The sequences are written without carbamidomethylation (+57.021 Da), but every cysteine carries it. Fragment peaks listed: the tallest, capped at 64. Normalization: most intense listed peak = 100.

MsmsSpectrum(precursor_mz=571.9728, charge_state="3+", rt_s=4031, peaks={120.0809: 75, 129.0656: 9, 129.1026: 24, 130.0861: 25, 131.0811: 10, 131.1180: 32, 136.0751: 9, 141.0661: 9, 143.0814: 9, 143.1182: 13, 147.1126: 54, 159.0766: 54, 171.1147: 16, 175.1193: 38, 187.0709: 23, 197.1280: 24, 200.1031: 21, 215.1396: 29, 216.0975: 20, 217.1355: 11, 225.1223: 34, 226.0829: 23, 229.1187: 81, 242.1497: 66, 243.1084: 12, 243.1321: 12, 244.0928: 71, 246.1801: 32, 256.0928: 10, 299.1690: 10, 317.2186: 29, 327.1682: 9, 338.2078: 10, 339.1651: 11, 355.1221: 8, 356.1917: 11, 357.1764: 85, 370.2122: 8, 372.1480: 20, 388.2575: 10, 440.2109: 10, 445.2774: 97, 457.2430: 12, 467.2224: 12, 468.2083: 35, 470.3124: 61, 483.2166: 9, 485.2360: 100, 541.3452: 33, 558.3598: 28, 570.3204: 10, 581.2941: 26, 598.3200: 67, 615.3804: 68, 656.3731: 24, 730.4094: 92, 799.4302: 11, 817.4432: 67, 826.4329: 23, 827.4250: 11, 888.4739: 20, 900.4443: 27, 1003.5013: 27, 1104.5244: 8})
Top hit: ADLGLEIGQEVDSVIR
Posterior probability: 85%
Chemical formula: C73H124N20O27; Calculated mass: 1712.8945 Da; Precursor error: +1.2 ppm; Share of listed intensity explained: 16%; Bonds covered: 4 of 15; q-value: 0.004; Precursor neutral mass: 1712.897 Da; Residues whose order the peaks leave open: A1-D2, L3-G4, L5-Q9, E10-I15
Annotated peaks: 159.0766 [a2] | 175.1193 [y1] | 187.0709 [b2] | 339.1651 [b4-H2O] | 357.1764 [b4] | 581.2941 [b6-H2O] | 799.4302 [y7-H2O] | 817.4432 [y7]
Likely co-fragmented peptide: LQNEILDASNGLGAAVK/3 at m/z 571.64, with 147.1126 [y1] | 242.1497 [b2] | 246.1801 [y2] | 317.2186 [y3] | 356.1917 [b3] | 388.2575 [y4] | 445.2774 [y5] | 485.2360 [b4] | 558.3598 [y6] | 598.3200 [b5] | 615.3804 [y7] | 826.4329 [b7]

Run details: The sample under study is from Microbacterium sp. Sample details: strain: HG3. Proteolytic enzyme: trypsin. Acquisition instrument: Q Exactive HF.